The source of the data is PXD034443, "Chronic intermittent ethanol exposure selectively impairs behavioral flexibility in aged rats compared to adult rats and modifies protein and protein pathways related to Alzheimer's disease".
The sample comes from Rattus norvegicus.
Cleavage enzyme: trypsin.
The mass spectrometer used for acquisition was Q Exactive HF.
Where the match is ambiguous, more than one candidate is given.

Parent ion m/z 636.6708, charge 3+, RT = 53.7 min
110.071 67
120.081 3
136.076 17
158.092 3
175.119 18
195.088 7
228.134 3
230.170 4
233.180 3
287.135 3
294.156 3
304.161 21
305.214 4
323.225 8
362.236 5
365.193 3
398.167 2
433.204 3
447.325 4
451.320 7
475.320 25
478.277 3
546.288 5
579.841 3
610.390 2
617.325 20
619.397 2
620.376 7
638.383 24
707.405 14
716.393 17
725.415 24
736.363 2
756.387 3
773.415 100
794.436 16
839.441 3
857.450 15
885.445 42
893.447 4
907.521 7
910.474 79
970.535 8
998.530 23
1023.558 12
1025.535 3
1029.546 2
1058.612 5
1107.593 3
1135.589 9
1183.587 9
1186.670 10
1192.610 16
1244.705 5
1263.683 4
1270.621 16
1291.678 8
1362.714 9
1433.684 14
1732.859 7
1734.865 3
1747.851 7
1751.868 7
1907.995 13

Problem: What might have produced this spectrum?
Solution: (tmtpro)-GIYSC(cam)IHGVAIEER, probability 0.99

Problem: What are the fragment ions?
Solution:
110.071: imm(H)
136.076: imm(Y)
158.092: y1-NH3+
175.119: y1+
195.088: int(HG)
228.134: int(GVA)
287.135: y2-NH3+
294.156: int(HGV)
304.161: y2+
305.214: whole tag
362.236: b1+
365.193: int(HGVA)
433.204: y3+
447.325: a2+
475.320: b2+
546.288: y4+
610.390: a3+
617.325: y5+
620.376: b3-H2O+
638.383: b3+
707.405: b4-H2O+
716.393: y6+
725.415: b4+
756.387: y7-NH3+
773.415: y7+
857.450: a5+
885.445: b5+
893.447: y8-NH3+
910.474: y8+
970.535: a6+
998.530: b6+
1023.558: y9+
1107.593: a7+
1135.589: b7+
1183.587: y10+
1192.610: b8+
1263.683: a9+
1270.621: y11+
1291.678: b9+
1362.714: b10+
1433.684: y12+
1907.995: p+

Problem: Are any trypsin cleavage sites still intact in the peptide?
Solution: None present.

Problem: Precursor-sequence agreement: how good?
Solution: The error is +0.5 ppm, given a calculated m/z of 636.6705.

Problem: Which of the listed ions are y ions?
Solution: y1, y2, y3, y4, y5, y6, y7, y8, y9, y10, y11 and y12.